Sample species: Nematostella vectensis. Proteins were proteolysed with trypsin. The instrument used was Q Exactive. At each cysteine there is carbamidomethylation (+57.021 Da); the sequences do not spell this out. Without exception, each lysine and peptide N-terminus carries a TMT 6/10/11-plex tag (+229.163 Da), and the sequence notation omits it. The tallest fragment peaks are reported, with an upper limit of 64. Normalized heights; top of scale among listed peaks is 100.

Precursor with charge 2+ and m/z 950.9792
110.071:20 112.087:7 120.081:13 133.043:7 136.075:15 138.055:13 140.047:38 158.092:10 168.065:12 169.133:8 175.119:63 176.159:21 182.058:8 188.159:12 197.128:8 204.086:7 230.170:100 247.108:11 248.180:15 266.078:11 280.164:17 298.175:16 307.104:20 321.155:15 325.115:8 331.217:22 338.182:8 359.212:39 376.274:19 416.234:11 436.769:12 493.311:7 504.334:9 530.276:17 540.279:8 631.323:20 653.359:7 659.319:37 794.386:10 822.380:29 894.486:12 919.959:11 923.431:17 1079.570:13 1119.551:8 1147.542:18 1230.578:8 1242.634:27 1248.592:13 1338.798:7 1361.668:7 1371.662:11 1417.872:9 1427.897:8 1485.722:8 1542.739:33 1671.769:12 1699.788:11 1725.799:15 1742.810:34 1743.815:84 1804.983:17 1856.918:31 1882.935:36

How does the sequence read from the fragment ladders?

A precursor at m/z 950.9792 with charge 2+ means a neutral mass of 1899.944 Da.

From the C-terminus, the y series, with water plus one proton (19.018) as its origin:
y1 175.119: +156.101 = R
y2 338.182: +163.063 = Y
y4 540.279: +202.097 = a gap that may be A + M, or T + T (this step gives no order)
y5 653.359: +113.080 = L/I
y? 1079.570: +426.211 = a gap, left open
y? 1242.634: +163.064 = Y
y? 1485.722: +243.088 = a gap that may be D + Q, or E + N, or G + W (this step gives no order)
y? 1542.739: +57.017 = G
Delta mass, final y ion to intact peptide (MH+): 358.21 = E with the terminal +229.16

b ladder (N-terminus first), start = proton (1.007):
b1 359.212: +358.205 = E with the terminal +229.16
b2 416.234: +57.022 = G
b3 530.276: +114.042 = N
b4 659.319: +129.043 = E
b5 822.380: +163.061 = Y
b? 1147.542: +325.162 = a gap, left open
b? 1248.592: +101.050 = T
b? 1361.668: +113.076 = L/I

Combined: EGNEY(325.162 Da)TL(202.097 Da)YR. These steps give only the mass of each gap. L stands for leucine or isoleucine, which have the same mass.

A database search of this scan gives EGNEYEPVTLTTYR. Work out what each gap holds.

325.162: EPV, 325.164 by calculation
202.097: TT, 202.095 by calculation
Whole peptide: calculated 1899.942 Da, measured 1899.944.

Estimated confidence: almost certain
Peaks accounted for: 175.119 is y1+ | 338.182 is y2+ | 540.279 is y4+ | 653.359 is y5+ | 1079.570 is y9+ | 1242.634 is y10+ | 1485.722 is y12+ | 1542.739 is y13+ | 359.212 is b1+ | 416.234 is b2+ | 530.276 is b3+ | 659.319 is b4+ | 822.380 is b5+ | 1147.542 is b8+ | 1248.592 is b9+ | 1361.668 is b10+ | 158.092 is y1-NH3+ | 321.155 is y2-NH3+ | 1230.578 is b9-H2O+ | 331.217 is a1+ | 631.323 is a4+ | 794.386 is a5+ | 1119.551 is a8+ | 280.164 is int PVT-H2O | 298.175 is int PVT | 112.087 is R-NH3 immonium | 136.075 is Y immonium | 230.170 is tag ion